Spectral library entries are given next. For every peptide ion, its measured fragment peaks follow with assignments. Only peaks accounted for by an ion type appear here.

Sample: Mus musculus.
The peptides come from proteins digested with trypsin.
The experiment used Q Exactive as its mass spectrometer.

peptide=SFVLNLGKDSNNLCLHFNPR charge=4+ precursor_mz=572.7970
175.120   0.036 y1; 185.164   0.153 int. VL-28; 186.124   0.061 int. GK; 200.139   0.160 int. LN-28; 207.112   1.000 a2; 213.160   0.060 int. VL; 228.134   0.144 int. LN; 235.108   0.319 b2; 255.145   0.061 y2-17; 272.171   0.161 y2
327.202   0.076 int. VLN; 334.176   0.059 b3; 335.673   0.119 y5^2+; 369.187   0.039 y3-17; 386.213   0.089 y3; 533.283   0.303 y4; 670.340   0.251 y5; 715.330   0.042 y12^2+; 779.380   0.043 y13^2+; 783.422   0.154 y6
807.896   0.076 y14^2+; 886.434   0.304 y7; 999.507   0.043 y8; 1113.574   0.039 y9; 1114.573   0.046 y9 M+1; 1429.661   0.080 y12
Chance of being right: 99%